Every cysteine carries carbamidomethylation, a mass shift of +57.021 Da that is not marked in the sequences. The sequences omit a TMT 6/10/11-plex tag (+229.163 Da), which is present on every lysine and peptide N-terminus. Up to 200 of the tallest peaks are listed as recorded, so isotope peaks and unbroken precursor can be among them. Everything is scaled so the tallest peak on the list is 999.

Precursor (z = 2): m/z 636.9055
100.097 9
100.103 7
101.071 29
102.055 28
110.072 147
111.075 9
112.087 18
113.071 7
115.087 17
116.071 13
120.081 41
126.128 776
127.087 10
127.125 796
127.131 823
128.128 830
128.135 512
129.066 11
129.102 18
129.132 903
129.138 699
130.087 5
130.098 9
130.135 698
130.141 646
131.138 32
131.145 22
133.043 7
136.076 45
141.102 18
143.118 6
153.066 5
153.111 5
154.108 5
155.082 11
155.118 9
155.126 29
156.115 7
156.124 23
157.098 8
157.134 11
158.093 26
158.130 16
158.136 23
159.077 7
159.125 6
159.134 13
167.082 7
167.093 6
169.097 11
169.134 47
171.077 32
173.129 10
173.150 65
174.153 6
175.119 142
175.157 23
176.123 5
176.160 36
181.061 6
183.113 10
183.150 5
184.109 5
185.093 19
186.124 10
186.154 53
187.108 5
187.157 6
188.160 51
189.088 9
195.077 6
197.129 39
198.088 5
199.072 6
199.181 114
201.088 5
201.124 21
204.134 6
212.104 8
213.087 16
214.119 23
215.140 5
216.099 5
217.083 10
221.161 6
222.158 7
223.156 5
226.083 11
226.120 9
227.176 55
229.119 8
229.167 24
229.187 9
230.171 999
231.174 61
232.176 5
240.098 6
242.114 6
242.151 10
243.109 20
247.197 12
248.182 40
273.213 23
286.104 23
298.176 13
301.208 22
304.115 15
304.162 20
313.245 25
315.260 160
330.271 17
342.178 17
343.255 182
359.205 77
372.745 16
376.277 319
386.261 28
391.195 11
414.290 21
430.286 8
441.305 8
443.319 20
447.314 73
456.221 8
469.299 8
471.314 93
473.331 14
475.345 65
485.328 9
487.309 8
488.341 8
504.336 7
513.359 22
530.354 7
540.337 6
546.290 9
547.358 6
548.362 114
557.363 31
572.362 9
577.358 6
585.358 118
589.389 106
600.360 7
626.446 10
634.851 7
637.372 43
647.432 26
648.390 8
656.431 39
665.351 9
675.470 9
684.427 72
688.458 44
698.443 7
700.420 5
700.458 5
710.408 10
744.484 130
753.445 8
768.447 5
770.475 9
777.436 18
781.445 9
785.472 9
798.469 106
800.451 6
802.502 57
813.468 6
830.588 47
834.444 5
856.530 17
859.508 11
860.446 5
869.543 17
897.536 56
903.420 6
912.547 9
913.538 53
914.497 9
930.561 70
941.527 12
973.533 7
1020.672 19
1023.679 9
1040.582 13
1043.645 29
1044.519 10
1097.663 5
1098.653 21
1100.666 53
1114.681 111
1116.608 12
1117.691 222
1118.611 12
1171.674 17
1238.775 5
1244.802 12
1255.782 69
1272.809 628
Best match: IQNVNVK
Estimated confidence: 0.99
Mods: only the fixed ones; Formula: C51[13C]8H103N13[15N]2O15; Calculated monoisotopic mass: 1271.7967 Da; Precursor error: -0.2 ppm; Bonds covered: 6 of 6; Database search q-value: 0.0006; Taxon: Homo sapiens
What each peak is:
imm Q 101.071
reporter ion 126.128
reporter ion 127.125
reporter ion 127.131
reporter ion 128.128
reporter ion 128.135
reporter ion 129.132
reporter ion 129.138
reporter ion 130.135
reporter ion 130.141
reporter ion 131.138
reporter ion 131.145
cleaved tag 230.171
cleaved tag iso1 231.174
cleaved tag iso2 232.176
a1 315.260
int(QNV) 342.178
b1 343.255
y1 376.277
a2 443.319
int(QNVN) 456.221
b2 471.314
y2 475.345
a3 557.363
y3-NH3 572.362
b3 585.358
y3 589.389
a4 656.431
b4 684.427
y4 688.458
a5 770.475
b5-NH3 781.445
y5-NH3 785.472
b5 798.469
y5 802.502
a6 869.543
b6 897.536
y6-NH3 913.538
y6 930.561
parent 1272.809

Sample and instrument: In terms of species, the sample is from Homo sapiens. Experimental condition: strain: iPSC line with NKX2-1 GFP and SFTPC tdTomato reporters; material: iPSC-derived alveolar epithelial type 2 cells; genotype: doxycycline-inducible KRAS G12D in AAVS1; extract: whole proteome; tmt mix: doxycycline vs vehicle. The proteins had been digested by trypsin. The instrument in this experiment was Q Exactive HF-X. These are deconvoluted peaks, so an ion of higher charge, the precursor included, can appear at its 1+ m/z.